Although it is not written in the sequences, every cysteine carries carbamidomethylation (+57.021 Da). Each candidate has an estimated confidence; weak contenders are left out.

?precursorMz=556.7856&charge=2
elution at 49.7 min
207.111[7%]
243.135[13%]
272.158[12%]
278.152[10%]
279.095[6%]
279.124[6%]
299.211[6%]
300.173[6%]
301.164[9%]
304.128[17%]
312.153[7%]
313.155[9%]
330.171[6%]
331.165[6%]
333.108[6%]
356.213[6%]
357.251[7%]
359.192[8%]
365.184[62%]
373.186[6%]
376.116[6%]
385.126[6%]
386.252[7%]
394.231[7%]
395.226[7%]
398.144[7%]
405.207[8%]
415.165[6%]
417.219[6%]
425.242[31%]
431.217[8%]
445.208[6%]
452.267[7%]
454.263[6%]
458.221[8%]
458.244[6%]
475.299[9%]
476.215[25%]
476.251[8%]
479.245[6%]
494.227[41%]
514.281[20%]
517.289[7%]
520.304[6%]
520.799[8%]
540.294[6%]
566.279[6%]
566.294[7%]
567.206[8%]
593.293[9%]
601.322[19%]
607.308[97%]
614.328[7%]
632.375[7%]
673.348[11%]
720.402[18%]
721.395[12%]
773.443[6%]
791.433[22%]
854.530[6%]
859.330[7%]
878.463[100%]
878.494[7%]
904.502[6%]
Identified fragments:
278.15  y2 +MK
365.18  y3 +S
494.23  y4 +E
607.31  y5 +L
720.40  y6 +I
791.43  y7 +A
878.46  y8 +S
476.22  y4-H2O
431.22  y8-NH3^2
304.13  b3-H2O
207.11  a2
243.14  internal LE
272.16  internal SAI
Interpretation: AYSAILESMK (almost certain, 99%)
PTMs: none
Elemental formula: C49H81N11O16S
Calculated mass: 1111.5583 Da
Error: -1.5 ppm
Matched intensity: 51%
Source protein: C3/C5 convertase (LOC113064084, A0A6P6M3H4)
Residues: 352-361
Observed mass: 1111.557 Da
Order taken from the database: A1-Y2, M9-K10

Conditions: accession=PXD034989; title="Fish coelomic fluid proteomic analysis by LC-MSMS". The peptides come from proteins digested with trypsin. Acquired on timsTOF Pro.